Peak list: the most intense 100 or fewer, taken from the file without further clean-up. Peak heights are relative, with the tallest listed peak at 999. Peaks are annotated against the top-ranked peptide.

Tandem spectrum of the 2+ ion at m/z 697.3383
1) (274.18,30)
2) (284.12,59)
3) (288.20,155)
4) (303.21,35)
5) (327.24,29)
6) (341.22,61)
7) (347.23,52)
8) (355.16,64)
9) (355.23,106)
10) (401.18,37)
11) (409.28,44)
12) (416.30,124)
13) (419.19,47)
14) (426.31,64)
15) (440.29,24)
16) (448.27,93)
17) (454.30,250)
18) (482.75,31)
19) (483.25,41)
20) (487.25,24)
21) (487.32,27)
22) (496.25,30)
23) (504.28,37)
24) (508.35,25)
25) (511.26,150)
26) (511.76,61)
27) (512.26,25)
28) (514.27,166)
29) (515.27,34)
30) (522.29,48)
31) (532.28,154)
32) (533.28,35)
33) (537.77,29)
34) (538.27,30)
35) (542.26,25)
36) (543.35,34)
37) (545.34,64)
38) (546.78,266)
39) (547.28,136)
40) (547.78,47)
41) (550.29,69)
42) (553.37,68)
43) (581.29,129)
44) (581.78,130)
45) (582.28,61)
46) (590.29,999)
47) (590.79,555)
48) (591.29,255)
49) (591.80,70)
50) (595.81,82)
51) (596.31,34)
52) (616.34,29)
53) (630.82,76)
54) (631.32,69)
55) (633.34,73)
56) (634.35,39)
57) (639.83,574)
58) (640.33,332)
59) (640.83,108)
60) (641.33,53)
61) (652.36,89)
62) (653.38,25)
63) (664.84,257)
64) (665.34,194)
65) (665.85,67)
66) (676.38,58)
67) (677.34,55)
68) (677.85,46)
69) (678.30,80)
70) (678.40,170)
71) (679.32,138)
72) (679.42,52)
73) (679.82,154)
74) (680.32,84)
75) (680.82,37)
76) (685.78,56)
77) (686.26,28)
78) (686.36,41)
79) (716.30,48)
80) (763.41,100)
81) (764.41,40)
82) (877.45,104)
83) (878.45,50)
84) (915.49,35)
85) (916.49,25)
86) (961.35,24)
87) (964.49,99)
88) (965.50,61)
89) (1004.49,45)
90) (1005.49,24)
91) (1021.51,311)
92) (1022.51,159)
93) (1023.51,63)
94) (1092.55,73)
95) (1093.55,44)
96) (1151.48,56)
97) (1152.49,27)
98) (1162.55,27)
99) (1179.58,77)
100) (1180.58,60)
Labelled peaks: 303.21 (y2+) | 416.30 (y3+) | 545.34 (y4+) | 676.38 (y5+) | 763.41 (y6+) | 877.45 (y7+) | 964.49 (y8+) | 482.75 (y8++) | 1021.51 (y9+) | 511.26 (y9++) | 1092.55 (y10+) | 546.78 (y10++) | 1179.58 (y11+) | 590.29 (y11++) | 639.83 (y12++) | 1004.49 (y9-NH3+) | 537.77 (y10-H2O++) | 538.27 (y10-NH3++) | 1162.55 (y11-NH3+) | 581.29 (y11-H2O++) | 581.78 (y11-NH3++) | 630.82 (y12-H2O++) | 284.12 (b3-H2O+) | 355.16 (b4-H2O+) | 961.35 (b10-NH3+) | 511.76 (y9++ 13C) | 512.26 (y9++ 13C2) | 547.28 (y10++ 13C) | 547.78 (y10++ 13C2) | 582.28 (y11-NH3++ 13C) | 590.79 (y11++ 13C) | 591.29 (y11++ 13C2) | 591.80 (y11++ 13C3) | 631.32 (y12-H2O++ 13C) | 640.33 (y12++ 13C) | 640.83 (y12++ 13C2) | 641.33 (y12++ 13C3) | 764.41 (y6+ 13C) | 878.45 (y7+ 13C) | 965.50 (y8+ 13C) | 1005.49 (y9-NH3+ 13C) | 1022.51 (y9+ 13C) | 1023.51 (y9+ 13C2) | 1093.55 (y10+ 13C) | 1180.58 (y11+ 13C)
Peptide: N[+0.9840]VSAGSNSMELKR
Posterior probability: 0.99
Backbone bonds with an ion: 11 of 12
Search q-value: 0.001
Neutral mass: 1392.662 Da

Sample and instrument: The enzyme used for digestion was trypsin. For these measurements the instrument was LTQ Orbitrap Velos and fragmentation was done by CID.